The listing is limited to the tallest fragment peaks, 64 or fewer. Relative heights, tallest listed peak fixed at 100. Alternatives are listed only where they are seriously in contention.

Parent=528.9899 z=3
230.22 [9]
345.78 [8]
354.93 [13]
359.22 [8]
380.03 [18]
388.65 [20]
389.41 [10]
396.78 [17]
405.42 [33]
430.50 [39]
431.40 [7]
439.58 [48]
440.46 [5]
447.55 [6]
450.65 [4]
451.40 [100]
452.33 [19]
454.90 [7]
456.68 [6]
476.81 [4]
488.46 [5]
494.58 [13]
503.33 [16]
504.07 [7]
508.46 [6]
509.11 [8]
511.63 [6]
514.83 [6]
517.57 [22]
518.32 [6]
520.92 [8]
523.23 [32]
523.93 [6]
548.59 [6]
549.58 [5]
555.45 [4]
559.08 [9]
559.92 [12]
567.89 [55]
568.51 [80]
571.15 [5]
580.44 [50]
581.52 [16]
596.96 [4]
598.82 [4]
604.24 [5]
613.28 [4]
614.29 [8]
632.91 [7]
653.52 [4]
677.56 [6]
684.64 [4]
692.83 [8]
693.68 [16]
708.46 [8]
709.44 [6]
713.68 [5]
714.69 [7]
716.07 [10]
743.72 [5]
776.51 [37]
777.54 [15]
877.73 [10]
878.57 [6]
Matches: {"[+304.2071]-ALSTVTQEK[+304.2071]": "99%"}
Mods: a TMTpro tag on the N-terminus and a TMTpro tag on K9 | Formula: C57[13C]14H123N13[15N]4O22 | Calculated monoisotopic mass: 1583.9380 Da | Mass error: +6.2 ppm | Explained intensity: 60% | Backbone bonds with an ion: 5 of 8 | Taxon: Homo sapiens | Measured neutral mass: 1583.948 Da
Annotated peaks: 354.93 y3^2, 380.03 b5-H2O^2, 388.65 b5^2, 405.42 y4^2, 430.50 b6-H2O^2, 439.58 b6^2, 451.40 y1, 452.33 y1 13C, 454.90 y5^2, 494.58 b7-H2O^2, 503.33 b7^2, 523.23 p-H2O^3, 559.08 b8-H2O^2, 567.89 b8^2, 580.44 y2, 581.52 y2 13C, 677.56 b4, 708.46 y3, 776.51 b5, 777.54 b5 13C, 877.73 b6, 878.57 b6 13C

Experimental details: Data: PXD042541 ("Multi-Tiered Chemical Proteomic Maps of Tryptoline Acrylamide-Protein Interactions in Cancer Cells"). Biological source: Homo sapiens. Conditions of this sample: strain: Ramos; material: cells. Enzymatic digestion was performed using trypsin. Fragmented by CID. Fragment masses are of low resolution, good to about 0.5 m/z.